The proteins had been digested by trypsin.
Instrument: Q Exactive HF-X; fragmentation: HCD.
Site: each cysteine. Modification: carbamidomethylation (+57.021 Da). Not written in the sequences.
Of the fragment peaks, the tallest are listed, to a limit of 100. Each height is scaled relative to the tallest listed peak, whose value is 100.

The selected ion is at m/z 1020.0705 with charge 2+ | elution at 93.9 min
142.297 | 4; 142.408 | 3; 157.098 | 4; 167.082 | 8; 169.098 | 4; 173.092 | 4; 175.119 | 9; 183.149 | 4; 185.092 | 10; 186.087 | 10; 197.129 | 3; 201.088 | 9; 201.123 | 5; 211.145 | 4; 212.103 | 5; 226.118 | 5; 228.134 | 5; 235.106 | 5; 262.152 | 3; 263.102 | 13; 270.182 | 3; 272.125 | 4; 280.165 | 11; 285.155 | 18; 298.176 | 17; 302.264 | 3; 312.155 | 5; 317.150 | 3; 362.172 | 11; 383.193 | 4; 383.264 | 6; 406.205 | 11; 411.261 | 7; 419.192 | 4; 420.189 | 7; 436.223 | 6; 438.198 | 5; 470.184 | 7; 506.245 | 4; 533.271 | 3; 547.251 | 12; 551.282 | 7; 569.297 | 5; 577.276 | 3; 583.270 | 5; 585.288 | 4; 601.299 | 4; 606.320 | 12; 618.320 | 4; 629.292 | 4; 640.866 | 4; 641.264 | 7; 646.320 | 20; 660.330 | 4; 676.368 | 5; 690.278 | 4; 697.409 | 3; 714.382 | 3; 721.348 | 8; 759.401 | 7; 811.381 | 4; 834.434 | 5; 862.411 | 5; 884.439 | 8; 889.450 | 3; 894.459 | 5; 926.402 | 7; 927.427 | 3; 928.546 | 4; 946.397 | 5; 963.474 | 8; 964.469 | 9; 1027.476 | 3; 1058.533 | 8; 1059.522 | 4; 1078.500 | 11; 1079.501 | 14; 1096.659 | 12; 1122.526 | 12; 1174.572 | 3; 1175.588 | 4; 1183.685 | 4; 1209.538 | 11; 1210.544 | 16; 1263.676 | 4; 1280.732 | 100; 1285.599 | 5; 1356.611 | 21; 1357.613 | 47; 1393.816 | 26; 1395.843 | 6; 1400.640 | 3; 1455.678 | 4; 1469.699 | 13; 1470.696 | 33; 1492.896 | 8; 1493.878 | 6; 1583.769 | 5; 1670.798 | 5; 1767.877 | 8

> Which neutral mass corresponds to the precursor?
The m/z less the proton mass (1.00728), all multiplied by 2, is 2038.126 Da.

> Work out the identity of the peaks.
- y(1) +R, 175.119
- y(10), 928.546
- y(12) +PA, 1096.659
- y(13) +S, 1183.685
- y(14) +P, 1280.732
- y(14)^2, 640.866
- y(15) +L, 1393.816
- y(15)^2, 697.409
- y(16) +V, 1492.896
- b(2) +DF, 263.102
- b(3) +V, 362.172
- b(4) +G, 419.192
- b(5) +Q, 547.251
- b(6) +V, 646.320
- b(7) +L, 759.401
- b(6)-NH3, 629.292
- a(2), 235.106
- a(6), 618.320
- int. PAG, 226.118
- int. GGL, 228.134
- int. LPS-H2O, 280.165
- int. VGQ, 285.155
- int. LPS, 298.176

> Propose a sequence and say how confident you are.
DFVGQVLPSPAGAATGGLLLR
Probability correct: 0.99
Further peaks fit a co-eluting peptide: EAAPSIIFMDEIDSIGSSR/2 at m/z 1019.50, with b(2) 201.088, y(2) 262.152, b(3) 272.125, y(4) 406.205, y(6) 606.320, y(7) 721.348, y(8) 834.434, y(9) 963.474, y(10) 1078.500, y(11) 1209.538, y(12) 1356.611, y(13) 1469.699